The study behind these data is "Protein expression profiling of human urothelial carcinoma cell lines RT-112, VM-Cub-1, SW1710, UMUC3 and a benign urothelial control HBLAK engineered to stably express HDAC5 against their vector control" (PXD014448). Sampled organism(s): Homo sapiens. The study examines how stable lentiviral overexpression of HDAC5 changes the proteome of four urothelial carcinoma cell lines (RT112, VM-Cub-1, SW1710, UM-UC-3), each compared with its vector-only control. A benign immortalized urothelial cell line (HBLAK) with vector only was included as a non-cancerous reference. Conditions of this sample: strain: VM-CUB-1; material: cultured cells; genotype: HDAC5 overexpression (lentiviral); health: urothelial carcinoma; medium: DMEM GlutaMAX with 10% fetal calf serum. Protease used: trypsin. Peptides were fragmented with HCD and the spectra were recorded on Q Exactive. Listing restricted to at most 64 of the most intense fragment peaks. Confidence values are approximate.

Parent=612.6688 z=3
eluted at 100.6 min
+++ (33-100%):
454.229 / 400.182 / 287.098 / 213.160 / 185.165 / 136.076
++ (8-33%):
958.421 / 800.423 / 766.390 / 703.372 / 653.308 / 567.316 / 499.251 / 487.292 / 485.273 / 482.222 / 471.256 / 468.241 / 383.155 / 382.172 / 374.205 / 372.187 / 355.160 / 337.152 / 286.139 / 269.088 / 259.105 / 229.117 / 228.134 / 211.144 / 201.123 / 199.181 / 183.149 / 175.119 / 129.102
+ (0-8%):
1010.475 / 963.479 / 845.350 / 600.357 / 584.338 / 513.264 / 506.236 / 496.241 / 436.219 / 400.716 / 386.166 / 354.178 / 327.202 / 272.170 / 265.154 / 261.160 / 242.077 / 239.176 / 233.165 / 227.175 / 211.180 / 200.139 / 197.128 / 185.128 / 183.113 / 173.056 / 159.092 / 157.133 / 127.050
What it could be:
1. SSVPLYLIYPSVENVR (confidence 90%)
Precursor error: +0.9 ppm; Explained intensity: 10%; Backbone bonds with an ion: 4 of 15; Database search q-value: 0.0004; Protein: Tyrosyl-DNA phosphodiesterase 1 (TDP1, Q9NUW8); Neutral mass: 1834.985 Da; Residues whose order the peaks leave open: S1-I8, S11-V15
Peak assignments: {"immonium Y": 136.076, "y(1)": 175.119, "y(7)^2+": 400.716, "y(6)": 703.372, "y(7)": 800.423, "y(8)": 963.479}